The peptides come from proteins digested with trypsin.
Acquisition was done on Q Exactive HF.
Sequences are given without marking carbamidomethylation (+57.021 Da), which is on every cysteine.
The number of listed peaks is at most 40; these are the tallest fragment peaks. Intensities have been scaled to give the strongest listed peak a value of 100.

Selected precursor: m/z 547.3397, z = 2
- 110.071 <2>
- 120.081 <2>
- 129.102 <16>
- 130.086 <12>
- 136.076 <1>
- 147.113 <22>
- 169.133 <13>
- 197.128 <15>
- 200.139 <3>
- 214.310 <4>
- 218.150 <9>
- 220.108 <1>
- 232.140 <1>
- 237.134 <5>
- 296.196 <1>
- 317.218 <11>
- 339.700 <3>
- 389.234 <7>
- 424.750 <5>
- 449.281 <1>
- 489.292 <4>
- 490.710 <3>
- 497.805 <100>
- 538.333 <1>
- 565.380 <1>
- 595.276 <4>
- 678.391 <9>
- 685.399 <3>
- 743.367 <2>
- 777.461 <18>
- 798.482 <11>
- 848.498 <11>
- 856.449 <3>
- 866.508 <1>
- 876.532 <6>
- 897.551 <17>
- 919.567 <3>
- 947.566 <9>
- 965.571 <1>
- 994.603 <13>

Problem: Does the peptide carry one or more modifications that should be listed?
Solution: Modifications to report: none.

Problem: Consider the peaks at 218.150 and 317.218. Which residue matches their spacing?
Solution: The spacing comes out at 99.068. That corresponds to valine (V), residue mass 99.068.

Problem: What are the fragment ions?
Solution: 147.113 y1 +K, 218.150 y2 +A, 317.218 y3 +V, 685.399 y6 +RPD, 798.482 y7 +I, 897.551 y8 +V, 449.281 y8(2+), 994.603 y9 +P, 497.805 y9(2+), 197.128 b2 +VP, 296.196 b3 +V, 565.380 b5 +IR, 777.461 b7 +PD, 389.234 b7(2+), 876.532 b8 +V, 947.566 b9 +A, 129.102 y1-18, 130.086 y1-17, 200.139 y2-18, 489.292 y9-17(2+), 169.133 a2, 919.567 a9, 538.333 precursor-18(2+), 678.391 int PVIRPD

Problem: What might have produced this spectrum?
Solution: VPVIRPDVAK
Confidence: confident
Could also be: none close

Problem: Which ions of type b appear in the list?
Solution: b2, b3, b5, b7, b8 and b9.